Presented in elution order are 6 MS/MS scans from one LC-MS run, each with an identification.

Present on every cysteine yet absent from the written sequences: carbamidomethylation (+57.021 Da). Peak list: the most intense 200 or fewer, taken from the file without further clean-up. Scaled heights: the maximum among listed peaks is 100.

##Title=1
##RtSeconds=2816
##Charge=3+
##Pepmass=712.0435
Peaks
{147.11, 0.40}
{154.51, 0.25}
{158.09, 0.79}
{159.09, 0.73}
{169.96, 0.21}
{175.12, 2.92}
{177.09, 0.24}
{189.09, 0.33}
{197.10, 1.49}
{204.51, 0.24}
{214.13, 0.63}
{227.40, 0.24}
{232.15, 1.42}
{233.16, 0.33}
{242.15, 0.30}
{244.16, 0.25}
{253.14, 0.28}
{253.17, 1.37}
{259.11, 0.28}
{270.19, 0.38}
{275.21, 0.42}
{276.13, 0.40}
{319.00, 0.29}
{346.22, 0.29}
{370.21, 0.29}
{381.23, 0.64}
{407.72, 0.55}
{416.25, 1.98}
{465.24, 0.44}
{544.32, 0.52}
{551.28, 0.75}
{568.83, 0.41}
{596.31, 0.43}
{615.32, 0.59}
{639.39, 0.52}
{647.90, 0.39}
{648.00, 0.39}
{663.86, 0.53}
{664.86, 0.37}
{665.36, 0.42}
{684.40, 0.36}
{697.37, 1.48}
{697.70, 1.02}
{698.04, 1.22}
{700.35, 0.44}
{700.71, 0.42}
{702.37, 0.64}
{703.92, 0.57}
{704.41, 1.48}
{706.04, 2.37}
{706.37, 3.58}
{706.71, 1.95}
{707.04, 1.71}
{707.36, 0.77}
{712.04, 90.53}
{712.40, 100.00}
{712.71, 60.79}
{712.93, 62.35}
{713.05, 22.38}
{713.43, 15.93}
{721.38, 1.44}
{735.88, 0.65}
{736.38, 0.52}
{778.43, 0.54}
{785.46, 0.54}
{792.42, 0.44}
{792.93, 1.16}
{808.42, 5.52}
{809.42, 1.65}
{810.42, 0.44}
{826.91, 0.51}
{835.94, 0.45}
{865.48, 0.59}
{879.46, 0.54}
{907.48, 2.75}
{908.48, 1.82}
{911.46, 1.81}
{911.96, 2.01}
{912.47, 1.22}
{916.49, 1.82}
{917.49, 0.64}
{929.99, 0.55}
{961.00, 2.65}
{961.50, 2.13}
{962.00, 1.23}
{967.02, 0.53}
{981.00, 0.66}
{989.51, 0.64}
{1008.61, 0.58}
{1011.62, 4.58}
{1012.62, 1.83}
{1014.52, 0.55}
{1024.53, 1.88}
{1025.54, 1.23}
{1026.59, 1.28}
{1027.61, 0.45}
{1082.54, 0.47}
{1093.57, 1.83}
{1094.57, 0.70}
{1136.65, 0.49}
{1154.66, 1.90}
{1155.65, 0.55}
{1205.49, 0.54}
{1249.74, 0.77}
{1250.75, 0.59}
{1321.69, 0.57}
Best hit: GRVGSGSGRNLWVSGLSSTTR
Posterior probability: 0.99
Close rivals: -
Peak assignments:
175.12 → y1 +R
551.28 → y5
721.38 → y7 +GL
808.42 → y8 +S
907.48 → y9 +V
1093.57 → y10 +W
911.46 → y18++
961.00 → y19++ +V
214.13 → b2 +GR
407.72 → b9++
663.86 → b13++
735.88 → b15++ +SG
792.42 → b16++ +L
835.94 → b17++ +S
879.46 → b18++ +S
929.99 → b19++ +T
158.09 → y1-NH3
197.10 → b2-NH3
1024.53 → b11-NH3
706.04 → prec-H2O+++
706.37 → prec-NH3+++
712.04 → prec+++
189.09 → ST internal
159.09 → imm. W
706.71 → prec-NH3+++ M+1
707.04 → prec-NH3+++ M+2
736.38 → b15++ M+1
809.42 → y8 M+1
810.42 → y8 M+2
908.48 → y9 M+1
911.96 → y18++ M+1
912.47 → y18++ M+2
961.50 → y19++ M+1
962.00 → y19++ M+2
1094.57 → y10 M+1
Looks chimeric with: LRQLQQLQQLR/2 at m/z 712.43, with b2 270.19, y4 544.32, y6 785.46, b9 1136.65, b10 1249.74

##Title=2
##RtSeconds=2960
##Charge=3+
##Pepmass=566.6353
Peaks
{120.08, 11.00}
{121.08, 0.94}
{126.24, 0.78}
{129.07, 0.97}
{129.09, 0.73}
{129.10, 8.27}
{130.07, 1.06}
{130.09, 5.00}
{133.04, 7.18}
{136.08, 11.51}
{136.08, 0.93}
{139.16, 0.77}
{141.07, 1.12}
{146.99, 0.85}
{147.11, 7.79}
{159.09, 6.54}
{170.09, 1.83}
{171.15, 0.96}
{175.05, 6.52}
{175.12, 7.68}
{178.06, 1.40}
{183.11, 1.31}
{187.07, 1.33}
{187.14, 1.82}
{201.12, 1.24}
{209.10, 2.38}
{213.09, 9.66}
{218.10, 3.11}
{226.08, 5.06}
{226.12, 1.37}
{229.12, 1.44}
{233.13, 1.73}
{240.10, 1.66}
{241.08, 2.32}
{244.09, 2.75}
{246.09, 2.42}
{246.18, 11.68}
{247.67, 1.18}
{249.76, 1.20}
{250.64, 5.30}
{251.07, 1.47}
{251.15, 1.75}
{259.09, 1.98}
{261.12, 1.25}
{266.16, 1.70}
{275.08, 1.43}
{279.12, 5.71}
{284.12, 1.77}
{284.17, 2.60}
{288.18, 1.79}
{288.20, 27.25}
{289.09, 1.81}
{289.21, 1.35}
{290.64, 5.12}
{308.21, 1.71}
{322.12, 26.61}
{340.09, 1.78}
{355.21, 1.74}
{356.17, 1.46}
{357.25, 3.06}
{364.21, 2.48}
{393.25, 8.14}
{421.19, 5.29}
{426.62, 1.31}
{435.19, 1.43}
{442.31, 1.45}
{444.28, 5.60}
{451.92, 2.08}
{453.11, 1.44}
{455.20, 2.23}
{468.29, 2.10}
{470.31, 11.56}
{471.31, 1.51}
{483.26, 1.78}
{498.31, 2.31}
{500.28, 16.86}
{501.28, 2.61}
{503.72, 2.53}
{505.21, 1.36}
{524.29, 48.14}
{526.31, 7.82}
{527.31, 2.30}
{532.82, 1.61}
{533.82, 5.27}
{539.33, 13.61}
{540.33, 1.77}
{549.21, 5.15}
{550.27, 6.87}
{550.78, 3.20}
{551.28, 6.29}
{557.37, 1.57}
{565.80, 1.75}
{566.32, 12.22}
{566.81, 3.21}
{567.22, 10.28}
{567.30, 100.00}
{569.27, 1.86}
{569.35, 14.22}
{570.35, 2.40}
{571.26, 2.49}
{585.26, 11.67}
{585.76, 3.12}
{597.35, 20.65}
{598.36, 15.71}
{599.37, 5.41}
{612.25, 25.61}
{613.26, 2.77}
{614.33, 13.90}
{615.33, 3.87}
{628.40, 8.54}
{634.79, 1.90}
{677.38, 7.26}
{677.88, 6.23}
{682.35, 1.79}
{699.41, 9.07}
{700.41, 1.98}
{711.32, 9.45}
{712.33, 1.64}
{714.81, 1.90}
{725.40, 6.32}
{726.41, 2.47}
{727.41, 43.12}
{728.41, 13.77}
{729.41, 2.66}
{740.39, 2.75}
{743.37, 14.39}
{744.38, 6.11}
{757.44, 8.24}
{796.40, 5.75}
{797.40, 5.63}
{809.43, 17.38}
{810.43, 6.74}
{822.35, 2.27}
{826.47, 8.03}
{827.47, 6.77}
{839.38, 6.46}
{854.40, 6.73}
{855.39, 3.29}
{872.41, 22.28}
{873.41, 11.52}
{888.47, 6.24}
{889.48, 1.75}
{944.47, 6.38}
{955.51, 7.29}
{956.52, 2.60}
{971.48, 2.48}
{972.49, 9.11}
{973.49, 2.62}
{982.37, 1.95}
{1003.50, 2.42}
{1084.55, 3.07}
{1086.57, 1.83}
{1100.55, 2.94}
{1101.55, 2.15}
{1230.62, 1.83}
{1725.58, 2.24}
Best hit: SRIIQEVEENPDLR
Posterior probability: 0.99
Close rivals: -
Peak assignments:
175.12 → y1 +R
288.20 → y2 +L
500.28 → y4 +PD
250.64 → y4++
614.33 → y5 +N
743.37 → y6 +E
872.41 → y7 +E
971.48 → y8 +V
470.31 → b4
598.36 → b5 +Q
727.41 → b6 +E
364.21 → b6++
826.47 → b7 +V
955.51 → b8 +E
1084.55 → b9 +E
483.26 → y4-NH3
854.40 → y7-H2O
855.39 → y7-NH3
355.21 → b6-H2O++
442.31 → a4
699.41 → a6
251.15 → y4++ M+1
289.21 → y2 M+1
471.31 → b4 M+1
501.28 → y4 M+1
599.37 → b5 M+1
615.33 → y5 M+1
700.41 → a6 M+1
728.41 → b6 M+1
744.38 → y6 M+1
827.47 → b7 M+1
873.41 → y7 M+1
956.52 → b8 M+1

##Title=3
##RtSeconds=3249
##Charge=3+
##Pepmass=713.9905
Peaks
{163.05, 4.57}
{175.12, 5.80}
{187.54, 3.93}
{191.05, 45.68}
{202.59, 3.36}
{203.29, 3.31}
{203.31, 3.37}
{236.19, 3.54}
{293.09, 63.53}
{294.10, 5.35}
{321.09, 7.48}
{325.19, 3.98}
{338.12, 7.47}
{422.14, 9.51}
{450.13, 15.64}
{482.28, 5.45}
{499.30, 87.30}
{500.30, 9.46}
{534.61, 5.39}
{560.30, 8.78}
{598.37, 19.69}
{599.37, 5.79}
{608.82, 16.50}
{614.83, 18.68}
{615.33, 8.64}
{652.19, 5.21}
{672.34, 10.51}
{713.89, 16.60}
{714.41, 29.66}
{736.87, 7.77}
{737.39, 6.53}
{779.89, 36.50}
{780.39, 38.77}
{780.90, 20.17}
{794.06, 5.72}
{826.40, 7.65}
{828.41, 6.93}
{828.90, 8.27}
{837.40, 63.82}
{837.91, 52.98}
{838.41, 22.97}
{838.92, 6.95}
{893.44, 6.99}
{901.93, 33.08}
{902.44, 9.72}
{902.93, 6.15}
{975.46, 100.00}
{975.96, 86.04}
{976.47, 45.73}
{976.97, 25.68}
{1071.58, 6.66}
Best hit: (carb)-M(ox)FEDSQDSCRNLVPVQR
Posterior probability: 0.99
Close rivals: -
Peak assignments:
175.12 → y1 +R
499.30 → y4 +PVQ
598.37 → y5 +V
614.83 → y10++
672.34 → y11++ +D
779.89 → y13++ +SQ
837.40 → y14++ +D
901.93 → y15++ +E
975.46 → y16++ +F
191.05 → b1 +(carb)-M(ox)
338.12 → b2 +F
828.41 → y14-H2O++
828.90 → y14-NH3++
163.05 → a1
500.30 → y4 M+1
599.37 → y5 M+1
615.33 → y10++ M+1
780.39 → y13++ M+1
780.90 → y13++ M+2
837.91 → y14++ M+1
838.41 → y14++ M+2
838.92 → y14++ M+3
975.96 → y16++ M+1
976.47 → y16++ M+2
976.97 → y16++ M+3

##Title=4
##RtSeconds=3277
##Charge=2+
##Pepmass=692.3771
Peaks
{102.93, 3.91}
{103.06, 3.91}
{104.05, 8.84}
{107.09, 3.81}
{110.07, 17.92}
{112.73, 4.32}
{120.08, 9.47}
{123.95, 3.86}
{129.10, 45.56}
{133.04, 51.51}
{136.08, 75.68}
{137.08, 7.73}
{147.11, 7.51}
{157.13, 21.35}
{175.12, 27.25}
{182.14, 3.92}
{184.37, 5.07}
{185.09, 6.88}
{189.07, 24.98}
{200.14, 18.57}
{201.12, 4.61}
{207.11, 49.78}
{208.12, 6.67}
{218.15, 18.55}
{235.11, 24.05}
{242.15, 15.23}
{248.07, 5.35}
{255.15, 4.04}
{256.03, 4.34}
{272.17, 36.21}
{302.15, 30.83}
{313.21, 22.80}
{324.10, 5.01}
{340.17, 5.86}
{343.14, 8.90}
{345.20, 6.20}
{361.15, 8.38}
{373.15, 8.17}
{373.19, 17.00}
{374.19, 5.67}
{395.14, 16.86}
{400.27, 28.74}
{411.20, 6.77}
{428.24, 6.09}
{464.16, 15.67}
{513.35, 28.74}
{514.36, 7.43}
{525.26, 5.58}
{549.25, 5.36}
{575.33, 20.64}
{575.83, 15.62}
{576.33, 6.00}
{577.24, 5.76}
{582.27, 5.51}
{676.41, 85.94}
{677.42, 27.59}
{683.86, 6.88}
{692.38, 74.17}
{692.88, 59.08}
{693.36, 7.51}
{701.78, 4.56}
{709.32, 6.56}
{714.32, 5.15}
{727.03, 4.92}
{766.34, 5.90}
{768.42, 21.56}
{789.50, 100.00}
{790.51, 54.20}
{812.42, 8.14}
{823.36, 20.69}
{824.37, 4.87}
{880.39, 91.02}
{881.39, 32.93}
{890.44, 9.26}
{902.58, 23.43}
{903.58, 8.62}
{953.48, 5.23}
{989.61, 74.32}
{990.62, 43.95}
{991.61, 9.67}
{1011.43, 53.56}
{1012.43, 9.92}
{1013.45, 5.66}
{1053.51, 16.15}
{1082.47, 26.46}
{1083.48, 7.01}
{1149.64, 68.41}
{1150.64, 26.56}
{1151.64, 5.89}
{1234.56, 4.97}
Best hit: AYCSILYLKPR
Posterior probability: 0.99
Close rivals: -
Peak assignments:
175.12 → y1 +R
272.17 → y2 +P
400.27 → y3 +K
513.35 → y4 +L
676.41 → y5 +Y
789.50 → y6 +L
902.58 → y7 +I
989.61 → y8 +S
1149.64 → y9 +C
575.33 → y9++
235.11 → b2 +AY
395.14 → b3 +C
255.15 → y2-NH3
464.16 → b4-H2O
577.24 → b5-H2O
207.11 → a2
683.86 → prec-NH3++
692.38 → prec++
201.12 → SI internal
248.07 → CS internal
324.10 → YC internal
343.14 → CSI-H2O internal
361.15 → CSI internal
133.04 → imm. C(cam)
136.08 → imm. Y
137.08 → imm. Y M+1
208.12 → a2 M+1
514.36 → y4 M+1
575.83 → y9++ M+1
576.33 → y9++ M+2
677.42 → y5 M+1
692.88 → prec++ M+1
790.51 → y6 M+1
903.58 → y7 M+1
990.62 → y8 M+1
1150.64 → y9 M+1
1151.64 → y9 M+2

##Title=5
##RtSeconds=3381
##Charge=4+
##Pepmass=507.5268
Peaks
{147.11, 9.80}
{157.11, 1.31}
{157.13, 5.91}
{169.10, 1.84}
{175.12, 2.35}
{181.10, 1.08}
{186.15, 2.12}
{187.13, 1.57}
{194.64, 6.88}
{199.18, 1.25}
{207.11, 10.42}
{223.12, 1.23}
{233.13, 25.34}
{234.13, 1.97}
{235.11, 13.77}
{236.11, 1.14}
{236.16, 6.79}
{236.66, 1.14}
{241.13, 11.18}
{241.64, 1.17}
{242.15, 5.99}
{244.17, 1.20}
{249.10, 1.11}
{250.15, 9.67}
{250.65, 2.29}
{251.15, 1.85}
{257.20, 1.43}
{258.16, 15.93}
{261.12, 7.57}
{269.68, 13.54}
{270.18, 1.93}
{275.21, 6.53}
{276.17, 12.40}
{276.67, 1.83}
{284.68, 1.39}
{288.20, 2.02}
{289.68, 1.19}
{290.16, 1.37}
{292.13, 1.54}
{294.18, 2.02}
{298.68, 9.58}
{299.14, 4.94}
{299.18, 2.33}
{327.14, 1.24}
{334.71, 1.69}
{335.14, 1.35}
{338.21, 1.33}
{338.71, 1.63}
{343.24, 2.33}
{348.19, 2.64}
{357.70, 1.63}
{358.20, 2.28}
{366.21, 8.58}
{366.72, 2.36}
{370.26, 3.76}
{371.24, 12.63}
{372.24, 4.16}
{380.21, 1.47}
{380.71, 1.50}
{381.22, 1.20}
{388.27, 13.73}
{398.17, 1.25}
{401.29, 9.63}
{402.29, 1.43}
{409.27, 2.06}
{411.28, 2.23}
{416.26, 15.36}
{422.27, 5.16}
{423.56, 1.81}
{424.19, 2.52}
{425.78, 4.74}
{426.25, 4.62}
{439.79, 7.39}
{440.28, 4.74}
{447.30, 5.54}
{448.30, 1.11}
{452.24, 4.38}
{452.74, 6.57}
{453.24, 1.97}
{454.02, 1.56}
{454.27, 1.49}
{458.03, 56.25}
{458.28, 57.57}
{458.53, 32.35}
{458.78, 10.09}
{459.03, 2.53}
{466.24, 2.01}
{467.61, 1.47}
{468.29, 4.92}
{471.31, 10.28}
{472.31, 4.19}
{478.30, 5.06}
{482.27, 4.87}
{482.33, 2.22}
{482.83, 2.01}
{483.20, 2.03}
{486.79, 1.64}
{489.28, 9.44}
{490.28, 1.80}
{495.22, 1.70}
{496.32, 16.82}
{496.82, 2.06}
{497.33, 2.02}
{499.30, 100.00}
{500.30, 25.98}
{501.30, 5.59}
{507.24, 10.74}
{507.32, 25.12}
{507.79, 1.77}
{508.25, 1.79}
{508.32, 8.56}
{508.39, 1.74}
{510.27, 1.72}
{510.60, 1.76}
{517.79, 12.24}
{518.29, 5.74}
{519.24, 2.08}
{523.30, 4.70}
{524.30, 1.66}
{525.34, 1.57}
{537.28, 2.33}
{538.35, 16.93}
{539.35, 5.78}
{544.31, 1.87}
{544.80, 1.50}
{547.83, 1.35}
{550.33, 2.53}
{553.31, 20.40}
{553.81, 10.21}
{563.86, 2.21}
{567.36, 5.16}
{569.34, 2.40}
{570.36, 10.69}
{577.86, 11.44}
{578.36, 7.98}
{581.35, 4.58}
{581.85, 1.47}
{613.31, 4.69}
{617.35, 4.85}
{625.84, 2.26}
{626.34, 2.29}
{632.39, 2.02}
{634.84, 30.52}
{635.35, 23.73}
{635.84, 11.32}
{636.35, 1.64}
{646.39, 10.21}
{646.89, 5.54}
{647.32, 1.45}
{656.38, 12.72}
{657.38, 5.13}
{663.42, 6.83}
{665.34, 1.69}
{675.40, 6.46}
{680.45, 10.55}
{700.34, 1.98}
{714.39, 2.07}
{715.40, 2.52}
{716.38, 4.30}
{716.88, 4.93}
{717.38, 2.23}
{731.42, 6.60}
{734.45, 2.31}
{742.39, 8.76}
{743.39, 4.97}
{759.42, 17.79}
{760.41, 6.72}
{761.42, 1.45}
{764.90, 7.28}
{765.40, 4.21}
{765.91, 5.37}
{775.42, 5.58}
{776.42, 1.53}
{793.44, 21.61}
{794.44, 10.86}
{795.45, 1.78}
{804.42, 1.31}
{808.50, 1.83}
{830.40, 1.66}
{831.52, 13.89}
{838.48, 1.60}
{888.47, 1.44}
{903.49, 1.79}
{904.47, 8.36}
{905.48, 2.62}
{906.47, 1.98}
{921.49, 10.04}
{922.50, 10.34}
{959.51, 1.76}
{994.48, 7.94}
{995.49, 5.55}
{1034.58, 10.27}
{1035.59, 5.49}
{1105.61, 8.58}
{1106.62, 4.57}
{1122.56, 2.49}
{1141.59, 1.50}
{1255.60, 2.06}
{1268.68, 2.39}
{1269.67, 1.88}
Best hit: TRIQPYYALQHSFFKK
Posterior probability: 0.99
Close rivals: -
Peak assignments:
147.11 → y1 +K
275.21 → y2 +K
422.27 → y3 +F
569.34 → y4 +F
656.38 → y5 +S
793.44 → y6 +H
921.49 → y7 +Q
1034.58 → y8 +L
517.79 → y8++
1105.61 → y9 +A
553.31 → y9++
1268.68 → y10 +Y
634.84 → y10++
423.56 → y10+++
716.38 → y11++ +Y
764.90 → y12++ +P
510.27 → y12+++
258.16 → b2 +TR
371.24 → b3 +I
499.30 → b4 +Q
250.15 → b4++
298.68 → b5++ +P
759.42 → b6 +Y
380.21 → b6++
257.20 → y2-H2O
775.42 → y6-H2O
903.49 → y7-H2O
452.24 → y7-H2O++
544.31 → y9-H2O++
625.84 → y10-H2O++
626.34 → y10-NH3++
241.13 → b2-NH3
482.27 → b4-NH3
241.64 → b4-NH3++
289.68 → b5-H2O++
290.16 → b5-NH3++
742.39 → b6-NH3
904.47 → b7-H2O
452.74 → b7-H2O++
544.80 → b9-H2O++
343.24 → a3
471.31 → a4
731.42 → a6
207.11 → YA-CO internal
233.13 → PY-CO internal
235.11 → YA internal
242.15 → IQ internal
261.12 → PY internal
276.17 → FK internal
299.14 → YY-CO internal
327.14 → YY internal
348.19 → YAL internal
398.17 → YYA internal
424.19 → PYY internal
466.24 → LQHS internal
495.22 → PYYA internal
519.24 → HSFF internal
234.13 → PY-CO internal M+1
236.11 → YA internal M+1
250.65 → b4++ M+1
299.18 → b5++ M+1
372.24 → b3 M+1
453.24 → b7-H2O++ M+1
472.31 → a4 M+1
500.30 → b4 M+1
501.30 → b4 M+2
510.60 → y12+++ M+1
518.29 → y8++ M+1
553.81 → y9++ M+1
635.35 → y10++ M+1
657.38 → y5 M+1
716.88 → y11++ M+1
717.38 → y11++ M+2
743.39 → b6-NH3 M+1
765.40 → y12++ M+1
765.91 → y12++ M+2
776.42 → y6-H2O M+1
794.44 → y6 M+1
795.45 → y6 M+2
905.48 → b7-H2O M+1
922.50 → y7 M+1
1035.59 → y8 M+1
1106.62 → y9 M+1
1269.67 → y10 M+1

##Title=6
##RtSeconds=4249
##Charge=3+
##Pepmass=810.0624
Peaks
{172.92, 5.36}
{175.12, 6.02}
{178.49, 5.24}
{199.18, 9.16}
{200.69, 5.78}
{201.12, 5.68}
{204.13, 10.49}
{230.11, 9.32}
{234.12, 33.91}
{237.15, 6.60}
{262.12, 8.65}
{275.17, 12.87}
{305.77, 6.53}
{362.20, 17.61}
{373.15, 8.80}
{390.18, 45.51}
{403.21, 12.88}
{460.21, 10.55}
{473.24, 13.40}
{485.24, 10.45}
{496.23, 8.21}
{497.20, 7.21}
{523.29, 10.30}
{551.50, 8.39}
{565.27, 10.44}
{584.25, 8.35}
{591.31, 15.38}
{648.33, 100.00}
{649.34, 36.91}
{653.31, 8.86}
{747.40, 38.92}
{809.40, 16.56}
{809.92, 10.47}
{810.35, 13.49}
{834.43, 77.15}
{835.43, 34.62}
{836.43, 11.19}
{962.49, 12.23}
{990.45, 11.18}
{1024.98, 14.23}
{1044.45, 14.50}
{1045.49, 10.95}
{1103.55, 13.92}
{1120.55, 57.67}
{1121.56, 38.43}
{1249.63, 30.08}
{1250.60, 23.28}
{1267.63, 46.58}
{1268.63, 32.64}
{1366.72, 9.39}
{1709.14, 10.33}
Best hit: NFQWANTGAAVFGTQSVGTQSAGK at M+1
Posterior probability: 0.90
Close rivals: -
Peak assignments:
204.13 → y2 +GK
275.17 → y3 +A
362.20 → y4 +S
591.31 → y6 +TQ
648.33 → y7 +G
747.40 → y8 +V
834.43 → y9 +S
962.49 → y10 +Q
1120.55 → y12 +GT
1267.63 → y13 +F
262.12 → b2 +NF
390.18 → b3 +Q
990.45 → b9
473.24 → y5-NH3
1103.55 → y12-NH3
1249.63 → y13-H2O
1250.60 → y13-NH3
373.15 → b3-NH3
1044.45 → b10-NH3
234.12 → a2
230.11 → TQ internal
649.34 → y7 M+1
1121.56 → y12 M+1
1268.63 → y13 M+1

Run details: The sample was taken from Homo sapiens. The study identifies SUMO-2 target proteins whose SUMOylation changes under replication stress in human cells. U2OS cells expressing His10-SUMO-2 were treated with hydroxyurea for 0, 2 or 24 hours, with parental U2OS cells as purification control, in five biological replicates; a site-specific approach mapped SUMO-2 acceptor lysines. Sample conditions: strain: U2OS; treatment: hydroxyurea; time: 2 h; extract: His10-SUMO-2 conjugate purification (denaturing). The enzyme used for digestion was trypsin. Fragmentation by HCD.